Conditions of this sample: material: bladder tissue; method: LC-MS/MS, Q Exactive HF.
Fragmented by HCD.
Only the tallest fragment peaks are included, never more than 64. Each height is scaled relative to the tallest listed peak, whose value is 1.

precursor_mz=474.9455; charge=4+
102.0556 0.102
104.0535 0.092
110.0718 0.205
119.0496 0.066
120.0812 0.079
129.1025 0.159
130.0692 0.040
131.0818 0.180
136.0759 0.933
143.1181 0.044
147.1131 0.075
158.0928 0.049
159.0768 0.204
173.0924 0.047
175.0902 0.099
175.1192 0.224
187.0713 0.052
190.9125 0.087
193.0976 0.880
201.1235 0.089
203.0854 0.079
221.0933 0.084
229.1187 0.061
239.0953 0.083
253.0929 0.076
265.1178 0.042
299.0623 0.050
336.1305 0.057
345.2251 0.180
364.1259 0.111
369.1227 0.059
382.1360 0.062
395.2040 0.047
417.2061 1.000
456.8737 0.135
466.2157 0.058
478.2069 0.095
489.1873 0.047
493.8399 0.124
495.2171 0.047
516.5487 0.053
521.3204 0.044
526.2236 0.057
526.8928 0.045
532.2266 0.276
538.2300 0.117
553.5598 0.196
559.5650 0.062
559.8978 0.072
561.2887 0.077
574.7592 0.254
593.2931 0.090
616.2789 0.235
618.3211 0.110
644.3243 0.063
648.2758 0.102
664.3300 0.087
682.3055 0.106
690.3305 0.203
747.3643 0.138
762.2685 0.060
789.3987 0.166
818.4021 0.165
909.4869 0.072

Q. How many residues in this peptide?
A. Residues: 16.

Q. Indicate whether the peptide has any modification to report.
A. Yes, oxidation on M6 and carbamidomethylation on C10.

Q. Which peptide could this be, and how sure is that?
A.
#1 GYEDHM(+15.99)AEDC(+57.02)RGDIGR | 99%

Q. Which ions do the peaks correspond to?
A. immonium E = 102.0556; immonium M = 104.0535; immonium H = 110.0718; immonium Y = 136.0759; y1-NH3 = 158.0928; y1 = 175.1192; a2 = 193.0976; DI-CO internal = 201.1235; b2 = 221.0933; DI internal = 229.1187; DH internal = 253.0929; y3 = 345.2251; EDH-H2O internal = 364.1259; EDH internal = 382.1360; y7 2+ = 417.2061; y12 3+ = 478.2069; DC(+57.02)RG internal = 489.1873; y13 3+ = 516.5487; y14 3+ = 559.5650; y14 3+ iso1 = 559.8978; y10 2+ = 574.7592; y11-CH4SO 2+ = 616.2789; y11 2+ = 648.2758

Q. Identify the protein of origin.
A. ELAV-like protein 1 (ELAVL1, Q15717), residues 4 to 19.